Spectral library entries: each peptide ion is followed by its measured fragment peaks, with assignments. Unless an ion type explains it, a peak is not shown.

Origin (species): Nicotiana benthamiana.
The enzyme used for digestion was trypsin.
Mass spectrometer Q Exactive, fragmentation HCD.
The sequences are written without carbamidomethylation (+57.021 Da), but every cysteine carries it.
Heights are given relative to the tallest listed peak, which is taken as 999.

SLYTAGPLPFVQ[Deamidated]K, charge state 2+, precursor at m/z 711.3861
173.128 ... 650 <a2>
201.123 ... 506 <b2>
344.195 ... 165 <int. PFV>
346.177 ... 171 <b3-H2O>
619.344 ... 999 <y5>
829.484 ... 383 <y7>
886.502 ... 955 <y8>
957.536 ... 576 <y9>
1058.588 ... 432 <y10>
1221.649 ... 180 <y11>
Confidence in the match: very likely, 95%

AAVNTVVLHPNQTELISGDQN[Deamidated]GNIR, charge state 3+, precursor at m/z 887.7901
175.119 ... 128 <y1>
199.180 ... 87 <int. LI-CO>
201.123 ... 80 <int. TV>
214.119 ... 80 <int. VN>
227.175 ... 104 <int. LI>
242.150 ... 120 <b3>
315.164 ... 124 <int. VNT>
338.180 ... 100 <b4-H2O>
439.228 ... 86 <b5-H2O>
457.238 ... 91 <b5>
459.267 ... 215 <y4>
574.294 ... 184 <y5>
702.350 ... 271 <y6>
874.397 ... 496 <y8>
947.456 ... 99 <y17^2+>
961.432 ... 999 <y9>
1053.533 ... 200 <y19^2+>
1074.514 ... 356 <y10>
1103.064 ... 171 <y20^2+>
1187.599 ... 112 <y11>
1188.596 ... 125 <y11 isotope>
1210.605 ... 167 <y22^2+>
1474.757 ... 106 <b14>
1756.843 ... 177 <y16>
Confidence in the match: near certain, 98%

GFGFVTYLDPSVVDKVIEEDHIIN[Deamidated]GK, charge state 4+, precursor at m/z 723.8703
173.128 ... 213 <int. VT-CO>
177.102 ... 796 <a2>
201.122 ... 361 <int. VT>
204.133 ... 304 <y2>
205.096 ... 472 <b2>
237.122 ... 748 <int. TY-CO>
262.117 ... 452 <b3>
265.117 ... 447 <int. TY>
319.161 ... 230 <y3>
381.190 ... 325 <a4>
409.185 ... 153 <b4>
432.246 ... 190 <y4>
631.666 ... 400 <y17^3+>
682.382 ... 138 <y6>
898.477 ... 139 <y16^2+>
937.995 ... 199 <y17-H2O^2+>
946.995 ... 999 <y17^2+>
1004.507 ... 463 <y18^2+>
1055.497 ... 169 <y9>
1061.062 ... 265 <y19^2+>
1168.581 ... 153 <y10>
1267.652 ... 150 <y11>
Confidence in the match: near certain, 99%

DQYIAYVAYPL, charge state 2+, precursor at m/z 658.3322
207.112 ... 28 <int. AY-CO>
226.082 ... 28 <b2-H2O>
227.066 ... 36 <b2-NH3>
229.154 ... 999 <y2>
235.107 ... 36 <int. AY>
244.092 ... 263 <b2>
263.138 ... 26 <int. YV>
334.176 ... 78 <int. AYV>
348.192 ... 43 <int. YIA>
392.219 ... 55 <y3>
405.213 ... 72 <int. QYI>
407.155 ... 158 <b3>
511.256 ... 24 <int. YIAY>
520.239 ... 68 <b4>
563.281 ... 23 <a5>
591.276 ... 63 <b5>
754.333 ... 57 <b6>
853.403 ... 40 <b7>
Confidence in the match: near certain, 99%